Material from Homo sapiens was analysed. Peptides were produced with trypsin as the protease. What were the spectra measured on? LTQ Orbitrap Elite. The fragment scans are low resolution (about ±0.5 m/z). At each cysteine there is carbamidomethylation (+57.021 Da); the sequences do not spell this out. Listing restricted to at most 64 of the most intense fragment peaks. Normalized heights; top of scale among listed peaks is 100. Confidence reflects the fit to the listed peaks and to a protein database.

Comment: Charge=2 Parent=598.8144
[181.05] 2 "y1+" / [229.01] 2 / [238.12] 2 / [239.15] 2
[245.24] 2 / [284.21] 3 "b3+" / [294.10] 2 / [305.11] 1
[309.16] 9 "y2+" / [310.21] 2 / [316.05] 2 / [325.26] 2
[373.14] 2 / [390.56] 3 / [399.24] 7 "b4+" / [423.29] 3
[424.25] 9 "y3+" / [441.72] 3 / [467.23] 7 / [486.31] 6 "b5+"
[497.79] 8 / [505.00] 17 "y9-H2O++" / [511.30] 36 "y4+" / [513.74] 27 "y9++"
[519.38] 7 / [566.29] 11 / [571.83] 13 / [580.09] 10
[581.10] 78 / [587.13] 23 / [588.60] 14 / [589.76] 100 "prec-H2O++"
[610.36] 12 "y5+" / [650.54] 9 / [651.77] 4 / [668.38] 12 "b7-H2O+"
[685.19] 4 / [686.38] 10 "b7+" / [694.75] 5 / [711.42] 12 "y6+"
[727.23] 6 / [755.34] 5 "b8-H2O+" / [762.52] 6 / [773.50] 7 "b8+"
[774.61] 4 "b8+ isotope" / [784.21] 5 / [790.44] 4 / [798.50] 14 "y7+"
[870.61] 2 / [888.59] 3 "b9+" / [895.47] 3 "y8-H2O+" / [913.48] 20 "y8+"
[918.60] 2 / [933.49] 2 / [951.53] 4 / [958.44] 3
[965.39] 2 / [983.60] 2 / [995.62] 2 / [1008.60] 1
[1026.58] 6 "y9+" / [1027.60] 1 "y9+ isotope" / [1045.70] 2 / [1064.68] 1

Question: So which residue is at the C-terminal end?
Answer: It is arginine (R).

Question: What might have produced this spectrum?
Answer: GIIDSTVSDQR[+6.0201] - 99%

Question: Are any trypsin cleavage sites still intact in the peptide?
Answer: No, none.

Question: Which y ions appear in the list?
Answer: y1, y2, y3, y4, y5, y6, y7, y8 and y9.

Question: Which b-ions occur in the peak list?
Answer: b3, b4, b5, b7, b8 and b9.